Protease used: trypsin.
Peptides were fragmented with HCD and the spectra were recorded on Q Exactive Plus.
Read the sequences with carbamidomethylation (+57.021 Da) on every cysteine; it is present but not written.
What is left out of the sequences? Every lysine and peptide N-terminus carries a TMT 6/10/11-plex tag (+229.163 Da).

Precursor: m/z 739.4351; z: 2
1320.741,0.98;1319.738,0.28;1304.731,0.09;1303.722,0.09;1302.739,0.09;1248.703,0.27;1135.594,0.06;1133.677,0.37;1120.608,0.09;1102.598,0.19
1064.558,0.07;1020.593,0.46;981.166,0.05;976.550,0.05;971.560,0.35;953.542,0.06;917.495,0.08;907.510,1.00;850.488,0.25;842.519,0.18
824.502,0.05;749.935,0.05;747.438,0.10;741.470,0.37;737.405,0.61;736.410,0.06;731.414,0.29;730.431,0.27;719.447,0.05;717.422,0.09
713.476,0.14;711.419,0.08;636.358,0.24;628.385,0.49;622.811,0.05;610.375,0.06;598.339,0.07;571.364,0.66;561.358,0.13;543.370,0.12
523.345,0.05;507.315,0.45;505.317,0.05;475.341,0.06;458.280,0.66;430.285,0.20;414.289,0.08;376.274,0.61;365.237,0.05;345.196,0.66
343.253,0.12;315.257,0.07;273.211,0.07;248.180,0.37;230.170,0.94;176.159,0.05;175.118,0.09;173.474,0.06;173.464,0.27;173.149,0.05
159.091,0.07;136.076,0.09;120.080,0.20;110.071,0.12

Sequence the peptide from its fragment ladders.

With a charge of 2+, the precursor at m/z 739.4351 amounts to 1476.856 Da as a neutral molecule.

y series, read from the C-terminus, beginning at water plus a proton (19.018):
y1 376.274: +357.256 = K(+229.16)
y2 507.315: +131.041 = M
y3 636.358: +129.043 = E
y4 737.405: +101.047 = T
y5 850.488: +113.083 = L/I
y6 907.510: +57.022 = G
y7 1020.593: +113.083 = L/I
y8 1133.677: +113.084 = L/I
What remains between the final y ion and the whole peptide (MH+)? 344.19 = D with the terminal +229.16

Take a proton (1.007) as the start and read the b series from the N-terminus:
b1 345.196: +344.189 = D with the terminal +229.16
b2 458.280: +113.084 = L/I
b3 571.364: +113.084 = L/I
b4 628.385: +57.021 = G
b5 741.470: +113.085 = L/I
b6 842.519: +101.049 = T
b7 971.560: +129.041 = E
b8 1102.598: +131.038 = M
Whole peptide (MH+, less water) minus the last b ion: 357.25 = K(+229.16)

The peptide DLLGLTEMK is the match, with a theoretical mass of 1476.863 Da. Note that the steps do not separate L from I.

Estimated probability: 0.99
Assigned peaks:
mz,ion
907.510,y6
230.170,whole tag
458.280,b2
571.364,b3
345.196,b1
737.405,y4
376.274,y1
628.385,b4
1020.593,y7
507.315,y2
1133.677,y8
741.470,b5
971.560,b7
730.431,precursor-H2O^2
850.488,y5
636.358,y3
430.285,a2
1102.598,b8
842.519,b6
713.476,a5
543.370,a3
953.542,b7-H2O
610.375,b4-H2O
824.502,b6-H2O